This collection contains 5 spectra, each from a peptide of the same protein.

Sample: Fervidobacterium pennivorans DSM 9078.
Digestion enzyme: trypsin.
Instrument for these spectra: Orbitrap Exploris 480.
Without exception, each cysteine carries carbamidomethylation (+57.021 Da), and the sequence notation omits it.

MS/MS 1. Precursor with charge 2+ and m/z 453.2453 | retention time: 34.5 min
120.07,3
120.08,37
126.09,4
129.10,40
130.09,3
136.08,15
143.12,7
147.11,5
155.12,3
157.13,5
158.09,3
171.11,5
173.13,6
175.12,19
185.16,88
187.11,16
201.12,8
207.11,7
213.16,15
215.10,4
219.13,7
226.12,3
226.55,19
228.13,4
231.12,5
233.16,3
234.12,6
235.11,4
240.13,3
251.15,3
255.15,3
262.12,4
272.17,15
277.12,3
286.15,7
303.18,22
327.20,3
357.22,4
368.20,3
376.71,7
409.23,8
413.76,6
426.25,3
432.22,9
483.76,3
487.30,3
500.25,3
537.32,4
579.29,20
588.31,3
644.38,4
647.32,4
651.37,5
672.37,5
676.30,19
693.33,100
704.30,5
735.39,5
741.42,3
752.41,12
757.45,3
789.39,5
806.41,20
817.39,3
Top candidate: VINFEQR (prob. 0.99)
Peak assignments: 693.33 y5; 185.16 a2; 120.08 F immonium; 303.18 y2; 806.41 y6; 579.29 y4; 175.12 y1; 676.30 y5-NH3; 213.16 b2; 432.22 y3; 286.15 y2-NH3; 234.12 NF-CO internal; 789.39 y6-NH3; 228.13 IN internal; 262.12 NF internal; 158.09 y1-NH3; 327.20 b3; 277.12 FE internal

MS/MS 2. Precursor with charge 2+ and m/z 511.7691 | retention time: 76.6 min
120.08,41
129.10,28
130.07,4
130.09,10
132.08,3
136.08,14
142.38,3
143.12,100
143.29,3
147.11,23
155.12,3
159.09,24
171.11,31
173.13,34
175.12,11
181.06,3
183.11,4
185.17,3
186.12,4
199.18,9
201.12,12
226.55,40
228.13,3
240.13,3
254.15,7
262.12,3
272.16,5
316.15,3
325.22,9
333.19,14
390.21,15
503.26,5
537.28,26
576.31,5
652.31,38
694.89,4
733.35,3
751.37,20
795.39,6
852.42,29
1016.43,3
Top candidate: GLTVDFGWK (prob. 0.99)
Peak assignments: 143.12 a2; 120.08 F immonium; 652.31 y5; 173.13 TV-CO internal; 171.11 b2; 852.42 y7; 129.10 y1-H2O; 537.28 y4; 159.09 W immonium; 147.11 y1; 751.37 y6; 390.21 y3; 333.19 y2; 201.12 TV internal; 130.09 y1-NH3; 254.15 b3-H2O; 272.16 b3; 503.26 precursor-NH3^2; 183.11 TV-H2O internal; 316.15 TVD internal

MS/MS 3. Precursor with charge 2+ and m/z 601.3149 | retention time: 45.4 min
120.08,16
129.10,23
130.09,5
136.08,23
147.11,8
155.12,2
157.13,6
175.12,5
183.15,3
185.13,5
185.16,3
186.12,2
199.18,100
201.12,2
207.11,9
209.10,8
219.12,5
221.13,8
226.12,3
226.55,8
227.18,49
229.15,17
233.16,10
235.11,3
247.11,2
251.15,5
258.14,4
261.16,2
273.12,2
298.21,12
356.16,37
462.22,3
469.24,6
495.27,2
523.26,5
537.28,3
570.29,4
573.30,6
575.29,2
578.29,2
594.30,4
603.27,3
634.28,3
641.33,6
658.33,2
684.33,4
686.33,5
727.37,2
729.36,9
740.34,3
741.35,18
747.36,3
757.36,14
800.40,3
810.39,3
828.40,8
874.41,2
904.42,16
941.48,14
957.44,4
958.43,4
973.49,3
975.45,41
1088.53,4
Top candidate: IIAYGNTLHAE (prob. 0.99)
Peak assignments: 199.18 a2; 227.18 b2; 975.45 y9; 356.16 y3; 136.08 Y immonium; 741.35 y7; 904.42 y8; 298.21 b3; 207.11 AY-CO internal; 209.10 HA internal; 469.24 y4; 157.13 IA-CO internal; 185.13 IA internal; 251.15 LH internal; 958.43 y9-NH3; 1088.53 y10; 570.29 y5; 957.44 y9-H2O; 684.33 y6; 235.11 AY internal; 273.12 GNT internal

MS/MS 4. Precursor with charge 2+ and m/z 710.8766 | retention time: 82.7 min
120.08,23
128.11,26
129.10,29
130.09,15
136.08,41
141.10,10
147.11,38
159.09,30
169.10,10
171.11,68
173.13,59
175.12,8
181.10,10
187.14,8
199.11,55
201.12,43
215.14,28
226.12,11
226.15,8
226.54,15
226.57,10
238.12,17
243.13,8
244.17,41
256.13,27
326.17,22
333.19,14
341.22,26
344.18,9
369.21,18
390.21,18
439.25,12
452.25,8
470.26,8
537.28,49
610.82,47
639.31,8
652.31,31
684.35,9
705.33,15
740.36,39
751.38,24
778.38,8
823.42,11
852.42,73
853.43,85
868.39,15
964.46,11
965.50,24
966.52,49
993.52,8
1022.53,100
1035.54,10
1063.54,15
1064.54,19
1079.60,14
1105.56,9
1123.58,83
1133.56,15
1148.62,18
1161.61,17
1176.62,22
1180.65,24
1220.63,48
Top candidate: VTPTGLTVDFGWK (prob. 0.99)
Peak assignments: 1022.53 y9; 1123.58 y10; 852.42 y7; 171.11 GL internal; 173.13 a2; 199.11 TP internal; 537.28 y4; 1220.63 y11; 610.82 y11^2; 201.12 b2; 147.11 y1; 652.31 y5; 159.09 W immonium; 129.10 y1-H2O; 215.14 LT internal; 256.13 PTG internal; 751.38 y6; 965.50 y8; 120.08 F immonium; 390.21 y3; 369.21 PTGL internal; 238.12 PTG-H2O internal; 130.09 y1-NH3; 333.19 y2; 181.10 TP-H2O internal; 1105.56 y10-H2O; 470.26 PTGLT internal; 187.14 LT-CO internal

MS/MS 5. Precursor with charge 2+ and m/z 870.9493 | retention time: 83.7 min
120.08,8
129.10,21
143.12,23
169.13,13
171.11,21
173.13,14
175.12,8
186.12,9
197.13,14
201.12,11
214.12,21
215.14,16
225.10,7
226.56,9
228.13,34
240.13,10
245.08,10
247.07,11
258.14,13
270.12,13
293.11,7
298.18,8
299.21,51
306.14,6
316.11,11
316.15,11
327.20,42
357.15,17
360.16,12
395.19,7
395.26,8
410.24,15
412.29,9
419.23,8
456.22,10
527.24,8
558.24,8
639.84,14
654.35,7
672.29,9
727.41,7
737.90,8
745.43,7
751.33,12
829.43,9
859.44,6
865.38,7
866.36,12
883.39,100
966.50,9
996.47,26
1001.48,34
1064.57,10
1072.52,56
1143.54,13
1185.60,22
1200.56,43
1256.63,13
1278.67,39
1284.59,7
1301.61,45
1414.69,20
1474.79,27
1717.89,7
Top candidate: IGGVLTGFLPNSEVSHN (prob. 0.99)
Peak assignments: 883.39 y8; 299.21 a4; 1301.61 y12; 1200.56 y11; 327.20 b4; 228.13 b3; 996.47 y9; 143.12 a2; 171.11 b2; 214.12 GGV internal; 1414.69 y13; 357.15 y3; 215.14 LT internal; 197.13 LT-H2O internal; 270.12 y2; 1143.54 y10; 866.36 y8-NH3; 316.15 SEV internal; 456.22 y4; 672.29 y6; 527.24 PNSEV internal; 120.08 F immonium; 419.23 LTGF internal; 1284.59 y12-NH3; 865.38 y8-H2O; 225.10 SH internal; 727.41 b8-H2O; 745.43 b8; 306.14 TGF internal

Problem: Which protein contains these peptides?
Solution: (E)-4-hydroxy-3-methyl-but-2-enyl pyrophosphate reductase (Ferpe_1885, H9UEJ1).

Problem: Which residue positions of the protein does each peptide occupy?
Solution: IIAYGNTLHAE (112-122), VTPTGLTVDFGWK (346-358), GLTVDFGWK (350-358), VINFEQR (467-473), IGGVLTGFLPNSEVSHN (520-536).

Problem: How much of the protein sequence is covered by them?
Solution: 48 of its 865 residues (6%).